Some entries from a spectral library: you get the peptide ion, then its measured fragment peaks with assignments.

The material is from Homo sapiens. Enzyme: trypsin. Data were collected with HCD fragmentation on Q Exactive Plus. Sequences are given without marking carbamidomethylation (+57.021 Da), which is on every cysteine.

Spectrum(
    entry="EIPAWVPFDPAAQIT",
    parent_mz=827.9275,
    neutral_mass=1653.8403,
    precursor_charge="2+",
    ions=[(115.085, 4.2), (120.064, 10.7, "y1"), (141.101, 13.5), (159.090, 45.0, "imm. W"), (163.110, 23.9), (169.095, 49.3), (186.122, 5.3), (197.127, 11.9), (200.102, 13.1), (210.022, 7.0), (214.153, 5.0), (215.137, 28.6, "a2"), (233.147, 18.9, "y2"), (240.131, 23.9, "int PAA"), (243.132, 16.2, "b2"), (245.125, 3.5), (257.157, 6.6), (268.164, 3.8), (284.121, 15.0, "int DPA"), (286.151, 4.8), (313.183, 5.4, "int AQI"), (322.173, 6.5, "b3-H2O"), (327.178, 18.7), (340.191, 4.8), (343.193, 5.4, "y3-H2O"), (355.173, 100.0, "int PAW"), (360.151, 62.3, "int PFD"), (368.189, 69.8, "int PAAQ"), (372.194, 5.2), (393.208, 14.2, "b4-H2O"), (411.219, 11.7, "b4"), (415.193, 5.1), (426.248, 25.1), (431.187, 5.7, "int FDPA"), (453.277, 5.8), (454.239, 53.5, "int PAWV"), (454.292, 3.9), (455.724, 12.1), (465.253, 3.5), (481.271, 28.6, "int PAAQI"), (483.214, 15.0), (484.216, 17.3), (500.250, 3.5), (528.235, 23.5), (551.290, 6.4, "int PAWVP"), (555.286, 5.1), (565.272, 4.0), (571.283, 3.7), (579.290, 12.1, "b5-H2O"), (583.282, 39.9), (597.296, 20.9, "b5"), (599.274, 36.6, "int PFDPAA"), (600.330, 12.5, "y6"), (616.304, 16.8), (668.366, 12.0, "a6"), (696.363, 26.3, "b6"), (698.352, 3.5), (727.331, 57.3), (813.390, 18.2), (814.382, 5.6), (823.398, 3.4), (840.413, 24.1), (959.477, 18.9, "y9"), (981.481, 4.2)]
)
Confidence: secure, 99%